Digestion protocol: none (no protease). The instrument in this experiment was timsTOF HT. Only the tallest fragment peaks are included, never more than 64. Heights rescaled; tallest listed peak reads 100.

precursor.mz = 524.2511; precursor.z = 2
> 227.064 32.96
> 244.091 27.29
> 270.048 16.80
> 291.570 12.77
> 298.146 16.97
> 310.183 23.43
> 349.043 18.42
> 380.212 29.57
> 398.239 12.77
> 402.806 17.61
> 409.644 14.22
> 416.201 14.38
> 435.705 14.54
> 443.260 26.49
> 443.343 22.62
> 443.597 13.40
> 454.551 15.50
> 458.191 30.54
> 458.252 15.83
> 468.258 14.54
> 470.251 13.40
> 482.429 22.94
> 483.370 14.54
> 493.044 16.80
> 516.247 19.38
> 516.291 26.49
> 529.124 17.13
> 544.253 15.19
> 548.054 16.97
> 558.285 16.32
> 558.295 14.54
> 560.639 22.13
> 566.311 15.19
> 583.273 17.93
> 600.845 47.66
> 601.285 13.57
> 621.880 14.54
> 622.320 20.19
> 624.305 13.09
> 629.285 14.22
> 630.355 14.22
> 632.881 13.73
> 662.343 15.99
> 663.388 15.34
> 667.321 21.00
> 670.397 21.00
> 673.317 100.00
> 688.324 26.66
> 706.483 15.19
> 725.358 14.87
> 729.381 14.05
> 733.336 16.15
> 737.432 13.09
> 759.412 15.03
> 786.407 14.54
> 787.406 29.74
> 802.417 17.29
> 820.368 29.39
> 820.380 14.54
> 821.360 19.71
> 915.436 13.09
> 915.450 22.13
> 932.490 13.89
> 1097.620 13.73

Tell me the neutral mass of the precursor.
The neutral mass is 1046.488 Da, from (m/z − 1.00728) × 2.

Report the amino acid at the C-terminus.
The residue is asparagine (N).

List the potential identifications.
GGLSKDDIEN
Certainty: 99%

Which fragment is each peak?
733.336: y6+
820.368: y7+ +S
443.260: b5+
558.285: b6+ +D
673.317: b7+ +D
786.407: b8+ +I
915.436: b9+ +E
244.091: y2-H2O+

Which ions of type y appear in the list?
y6 and y7.

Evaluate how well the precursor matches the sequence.
Compared with the calculated m/z (524.2513), the error amounts to -0.4 ppm.

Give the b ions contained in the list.
b5, b6, b7, b8 and b9.